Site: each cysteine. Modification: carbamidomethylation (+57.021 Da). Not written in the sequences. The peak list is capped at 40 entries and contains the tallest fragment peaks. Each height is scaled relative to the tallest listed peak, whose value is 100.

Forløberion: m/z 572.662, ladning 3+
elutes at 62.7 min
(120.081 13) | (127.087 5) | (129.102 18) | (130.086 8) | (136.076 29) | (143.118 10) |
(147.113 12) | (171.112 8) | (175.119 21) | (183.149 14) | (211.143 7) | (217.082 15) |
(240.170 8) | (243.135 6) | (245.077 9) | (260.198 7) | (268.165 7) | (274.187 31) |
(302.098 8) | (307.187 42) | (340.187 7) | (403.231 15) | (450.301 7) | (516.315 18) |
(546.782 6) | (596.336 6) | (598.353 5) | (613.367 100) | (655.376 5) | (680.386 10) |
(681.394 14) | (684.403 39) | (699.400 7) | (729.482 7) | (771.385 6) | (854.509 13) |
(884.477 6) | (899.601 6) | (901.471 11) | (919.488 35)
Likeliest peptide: no confident match
Precursor neutral mass: 1714.964 Da

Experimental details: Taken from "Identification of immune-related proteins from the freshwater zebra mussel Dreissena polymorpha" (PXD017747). The sample comes from Dreissena polymorpha. Digestion: trypsin. Acquisition instrument: Q Exactive HF.